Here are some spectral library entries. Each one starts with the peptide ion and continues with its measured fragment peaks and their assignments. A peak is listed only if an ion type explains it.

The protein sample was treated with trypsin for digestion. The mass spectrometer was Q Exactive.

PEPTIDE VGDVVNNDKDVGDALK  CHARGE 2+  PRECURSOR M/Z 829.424
129.102  38 a2;
130.086  17 y1-NH3;
147.113  28 y1;
157.097  7 b2;
171.149  6 internal-VV-CO;
187.108  15 internal-DV-CO;
199.144  7 internal-VV;
214.119  5 internal-VN;
215.102  7 internal-DV;
242.186  3 y2-H2O;
244.093  5 internal-GDA;
244.129  7 a3;
260.197  14 y2;
272.124  100 b3;
331.234  17 y3;
343.198  45 a4;
344.121  3 internal-NND;
357.175  3 internal-GDAL;
371.192  34 b4;
442.265  6 a5;
446.261  5 y4;
470.261  4 b5;
503.283  18 y5;
586.283  4 y11-NH3++;
594.799  5 y11++;
602.351  21 y6;
644.334  5 y12++;
699.367  5 y7-H2O;
717.378  13 y7;
845.474  10 y8;
960.504  7 y9;
1039.478  4 b10-NH3;
1056.498  6 b10;
1074.539  8 y10;
1171.555  9 y11-NH3;
1188.586  18 y11;
1287.656  8 y12
Probability correct: 0.99

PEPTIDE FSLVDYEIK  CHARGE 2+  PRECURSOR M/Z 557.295
120.081  100 imm F;
129.102  35 y1-H2O;
130.087  6 y1-NH3;
136.076  22 imm Y;
147.113  11 y1;
207.113  27 a2;
235.107  13 b2;
260.197  19 y2;
328.186  6 internal-LVD;
330.180  7 b3-H2O;
371.231  7 y3-H2O;
378.166  5 internal-VDY;
408.140  19 internal-DYE;
507.206  8 internal-VDYE;
552.305  14 y4;
667.329  13 y5;
766.400  13 y6;
879.481  6 y7;
966.516  7 y8
Probability correct: 0.99